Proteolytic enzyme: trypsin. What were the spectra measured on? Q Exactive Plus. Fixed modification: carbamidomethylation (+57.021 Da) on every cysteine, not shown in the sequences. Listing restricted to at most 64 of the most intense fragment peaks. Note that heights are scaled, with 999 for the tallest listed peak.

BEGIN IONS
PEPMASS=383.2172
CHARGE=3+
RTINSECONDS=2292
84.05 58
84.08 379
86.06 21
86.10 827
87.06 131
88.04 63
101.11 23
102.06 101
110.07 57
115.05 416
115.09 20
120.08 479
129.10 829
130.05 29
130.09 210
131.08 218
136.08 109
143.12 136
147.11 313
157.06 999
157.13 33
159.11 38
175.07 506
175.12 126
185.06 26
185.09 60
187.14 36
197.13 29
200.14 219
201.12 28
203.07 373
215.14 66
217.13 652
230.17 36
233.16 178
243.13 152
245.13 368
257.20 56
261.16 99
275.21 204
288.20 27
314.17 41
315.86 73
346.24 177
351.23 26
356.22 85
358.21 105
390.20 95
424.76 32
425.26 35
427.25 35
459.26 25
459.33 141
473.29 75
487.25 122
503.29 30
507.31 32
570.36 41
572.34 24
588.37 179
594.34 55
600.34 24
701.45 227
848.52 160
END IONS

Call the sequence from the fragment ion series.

The precursor ion (m/z 383.2172, charge 3+) has a neutral mass of 1146.630 Da.

y series, reading in from the C-terminus, initial value water plus a proton (19.018):
y1 147.11: +128.09 = K
y2 275.21: +128.10 = K
y3 346.24: +71.03 = A
y4 459.33: +113.09 = L/I
y5 588.37: +129.04 = E
y6 701.45: +113.08 = L/I
y7 848.52: +147.07 = F
Last y ion to MH+: 299.12 = residues left unassigned

Sequence with mass gaps: (299.12 Da)FLELAKK. L is written for L/I.

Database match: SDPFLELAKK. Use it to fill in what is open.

The gap of 299.12 is SDP, calculated 299.112.
The peptide's calculated mass is 1146.628 Da.

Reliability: near certain, 99%
Fragment ions: 84.05 Imm-E-H2O; 84.08 Imm-K-NH3; 86.10 Imm-L/I; 88.04 Imm-D; 101.11 Imm-K; 102.06 Imm-E; 120.08 Imm-F; 129.10 y1-H2O; 130.09 y1-NH3; 147.11 y1; 175.07 a2; 185.06 b2-H2O; 203.07 b2; 230.17 y4 2+; 257.20 y2-H2O; 275.21 y2; 314.17 int ELA; 315.86 y8 3+; 346.24 y3; 351.23 y6 2+; 356.22 int LEL; 358.21 int PFL; 390.20 int FLE; 424.76 y7 2+; 425.26 y7 2+ iso1; 427.25 int LELA; 459.33 y4; 473.29 y8 2+; 487.25 int PFLE; 503.29 int FLEL; 570.36 y5-H2O; 588.37 y5; 600.34 int PFLEL; 701.45 y6; 848.52 y7